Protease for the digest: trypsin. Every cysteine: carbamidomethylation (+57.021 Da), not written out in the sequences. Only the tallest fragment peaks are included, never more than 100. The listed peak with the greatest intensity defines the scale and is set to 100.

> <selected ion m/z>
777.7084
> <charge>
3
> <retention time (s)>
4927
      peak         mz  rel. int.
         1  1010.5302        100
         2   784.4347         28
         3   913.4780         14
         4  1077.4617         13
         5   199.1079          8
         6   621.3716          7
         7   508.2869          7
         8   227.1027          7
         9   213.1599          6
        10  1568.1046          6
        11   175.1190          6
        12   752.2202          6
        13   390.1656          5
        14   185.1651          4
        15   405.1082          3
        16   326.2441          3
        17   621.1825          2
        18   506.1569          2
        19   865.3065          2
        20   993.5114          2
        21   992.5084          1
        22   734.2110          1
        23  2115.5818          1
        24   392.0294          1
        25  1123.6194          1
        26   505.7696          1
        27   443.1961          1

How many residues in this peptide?
19 residues in total.

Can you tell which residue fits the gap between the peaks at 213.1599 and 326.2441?
The residue mass of leucine or isoleucine (L/I) is 113.0841, which matches the gap of 113.0842.

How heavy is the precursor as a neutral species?
2330.103 Da, calculated as (m/z − 1.00728) × 3.

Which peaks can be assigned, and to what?
175.1190 y1
185.1651 a2
199.1079 int. PE-CO
213.1599 b2
227.1027 int. PE
326.2441 b3
390.1656 int. PEY
405.1082 int. CED
505.7696 y8++
506.1569 int. DTCE
508.2869 y4
621.3716 y5
784.4347 y6
913.4780 y7
993.5114 y8-NH3
1010.5302 y8
1077.4617 b9
1123.6194 y9

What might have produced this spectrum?
VLIMDTCEDMIPEYLSFVR [99%]

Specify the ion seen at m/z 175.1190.
That's y1 at m/z 175.1190, in other words the last residue (R), charge 1+.

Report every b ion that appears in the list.
b2, b3 and b9.